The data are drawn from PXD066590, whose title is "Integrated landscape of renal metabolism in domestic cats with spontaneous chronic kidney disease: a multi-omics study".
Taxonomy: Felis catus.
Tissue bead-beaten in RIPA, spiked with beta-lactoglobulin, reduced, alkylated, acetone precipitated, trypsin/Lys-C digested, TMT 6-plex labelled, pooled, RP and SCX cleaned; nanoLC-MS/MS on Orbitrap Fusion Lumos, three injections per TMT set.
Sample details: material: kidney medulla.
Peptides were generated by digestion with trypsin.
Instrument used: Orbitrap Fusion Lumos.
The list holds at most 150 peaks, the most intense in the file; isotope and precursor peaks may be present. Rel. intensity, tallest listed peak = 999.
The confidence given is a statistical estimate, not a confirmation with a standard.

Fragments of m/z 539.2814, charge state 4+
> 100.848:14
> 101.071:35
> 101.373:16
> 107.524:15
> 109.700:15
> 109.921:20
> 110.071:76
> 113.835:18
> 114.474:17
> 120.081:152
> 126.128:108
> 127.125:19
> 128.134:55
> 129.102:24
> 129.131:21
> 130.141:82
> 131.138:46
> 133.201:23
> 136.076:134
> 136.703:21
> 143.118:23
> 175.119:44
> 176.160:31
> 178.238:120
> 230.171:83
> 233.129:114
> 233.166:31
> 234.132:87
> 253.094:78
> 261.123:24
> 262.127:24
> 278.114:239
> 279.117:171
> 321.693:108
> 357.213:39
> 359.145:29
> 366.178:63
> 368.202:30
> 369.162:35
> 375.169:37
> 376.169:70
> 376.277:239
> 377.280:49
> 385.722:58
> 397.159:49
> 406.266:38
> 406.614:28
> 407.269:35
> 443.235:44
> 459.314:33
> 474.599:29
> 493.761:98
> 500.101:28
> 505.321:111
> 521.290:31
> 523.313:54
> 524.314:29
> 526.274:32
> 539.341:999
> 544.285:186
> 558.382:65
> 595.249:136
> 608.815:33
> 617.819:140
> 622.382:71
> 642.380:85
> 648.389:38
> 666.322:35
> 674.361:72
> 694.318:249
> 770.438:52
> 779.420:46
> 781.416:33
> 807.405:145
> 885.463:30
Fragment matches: [(110.071, "immonium H"), (120.081, "immonium F"), (126.128, "tag reporter"), (127.125, "tag reporter"), (128.134, "tag reporter"), (129.131, "tag reporter"), (130.141, "tag reporter"), (131.138, "tag reporter"), (230.171, "whole tag"), (253.094, "b2"), (321.693, "y3^2"), (357.213, "y4^2"), (366.178, "b3"), (376.277, "y1"), (377.280, "y1 isotope"), (385.722, "y5^2"), (443.235, "y6^2"), (493.761, "y7^2"), (505.321, "y2"), (544.285, "y8^2"), (595.249, "b6"), (608.815, "y9-H2O^2"), (617.819, "y9^2"), (642.380, "y3"), (666.322, "a7"), (674.361, "y10^2"), (694.318, "b7"), (770.438, "y5"), (807.405, "b8"), (885.463, "y6")]
Peptide call: DHLGGDVLLFTTDGAHEK[TMT6plex]
Confidence: secure, 99%
PTMs: a TMT 6/10/11-plex tag on K18
Chemical formula: C92[13C]4H149N24[15N]O31
Share of listed intensity explained: 46%